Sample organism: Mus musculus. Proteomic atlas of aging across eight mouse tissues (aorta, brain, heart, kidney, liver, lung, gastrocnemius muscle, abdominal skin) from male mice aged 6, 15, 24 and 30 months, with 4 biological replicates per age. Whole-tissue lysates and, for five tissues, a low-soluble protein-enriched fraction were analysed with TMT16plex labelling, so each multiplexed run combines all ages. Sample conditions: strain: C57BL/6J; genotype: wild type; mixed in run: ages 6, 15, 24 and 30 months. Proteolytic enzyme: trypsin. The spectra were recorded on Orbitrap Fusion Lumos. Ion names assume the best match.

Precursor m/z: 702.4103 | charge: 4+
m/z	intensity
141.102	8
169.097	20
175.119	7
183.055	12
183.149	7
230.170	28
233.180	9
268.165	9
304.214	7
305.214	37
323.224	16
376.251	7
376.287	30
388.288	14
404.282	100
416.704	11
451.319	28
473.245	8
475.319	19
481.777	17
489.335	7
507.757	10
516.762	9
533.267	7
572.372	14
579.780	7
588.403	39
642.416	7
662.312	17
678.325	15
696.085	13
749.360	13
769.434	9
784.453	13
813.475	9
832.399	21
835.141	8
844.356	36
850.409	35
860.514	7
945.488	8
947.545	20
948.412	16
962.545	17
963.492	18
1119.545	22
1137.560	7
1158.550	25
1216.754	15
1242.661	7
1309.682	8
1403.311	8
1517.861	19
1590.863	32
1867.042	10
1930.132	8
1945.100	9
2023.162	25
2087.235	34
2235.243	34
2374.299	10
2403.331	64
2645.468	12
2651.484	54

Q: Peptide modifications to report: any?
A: Yes - a TMTpro tag on the N-terminus, a TMTpro tag on K6 and a TMTpro tag on K17.

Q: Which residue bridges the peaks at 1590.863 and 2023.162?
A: The interval measures 432.299 and matches lysine (K) with a TMTpro tag, residue mass 432.302.

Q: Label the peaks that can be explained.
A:
y_2^2: 304.214
intact tag: 305.214
a_1: 376.287
b_1: 404.282
y_1: 451.319
b_3: 572.372
y_15^3: 769.434
b_5: 784.453
internal PAPDK(tmtpro): 813.475
y_5-NH3: 947.545
b_6: 1216.754
y_8: 1309.682
y_11: 1590.863
y_12: 2023.162
y_14: 2235.243
y_16: 2403.331

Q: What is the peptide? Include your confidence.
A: {"(tmtpro)-VPAPDK(tmtpro)PALSEEEVERK(tmtpro)": "99%"}

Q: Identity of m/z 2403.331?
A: The signal at m/z 2403.331 corresponds to y_16, namely the last 16 residues (PAPDKPALSEEEVERK), charge 1+.